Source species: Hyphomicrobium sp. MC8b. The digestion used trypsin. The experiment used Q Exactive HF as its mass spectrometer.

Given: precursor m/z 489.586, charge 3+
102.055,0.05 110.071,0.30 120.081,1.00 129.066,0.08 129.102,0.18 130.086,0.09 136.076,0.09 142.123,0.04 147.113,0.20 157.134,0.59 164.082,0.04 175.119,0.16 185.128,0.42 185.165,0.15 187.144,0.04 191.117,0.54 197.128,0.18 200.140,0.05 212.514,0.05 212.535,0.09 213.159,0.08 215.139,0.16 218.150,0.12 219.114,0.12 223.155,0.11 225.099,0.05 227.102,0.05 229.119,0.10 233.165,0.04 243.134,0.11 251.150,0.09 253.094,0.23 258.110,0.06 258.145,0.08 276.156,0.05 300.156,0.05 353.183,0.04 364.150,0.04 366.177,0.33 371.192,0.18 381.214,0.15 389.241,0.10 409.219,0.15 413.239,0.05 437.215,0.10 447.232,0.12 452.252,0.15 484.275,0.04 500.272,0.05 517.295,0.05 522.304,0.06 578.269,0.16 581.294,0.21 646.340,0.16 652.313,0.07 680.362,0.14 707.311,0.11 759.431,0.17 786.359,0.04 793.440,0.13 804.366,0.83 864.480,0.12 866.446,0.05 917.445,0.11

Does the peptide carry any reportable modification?
Yes, the peptide is modified: oxidation on M9.

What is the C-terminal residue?
Arginine, symbol R.

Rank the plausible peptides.
IAIDHLPEM[+15.9949]AGQR
Confidence: firm
Lower-ranked matches: n/a

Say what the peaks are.
102.06 is E immonium, 110.07 is H immonium, 157.13 is a2, 175.12 is y1, 185.13 is b2, 300.16 is int AID, 366.18 is int IDH, 413.24 is b4, 437.22 is int AIDH, 578.27 is y5, 707.31 is y6, 786.36 is y7-H2O, 804.37 is y7, 917.45 is y8

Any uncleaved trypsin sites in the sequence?
No, none.

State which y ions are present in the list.
y1, y5, y6, y7 and y8.

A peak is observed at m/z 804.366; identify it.
Peak m/z 804.366 -> y7: the last 7 residues (PEMAGQR), charge 1+.

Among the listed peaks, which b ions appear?
b2 and b4.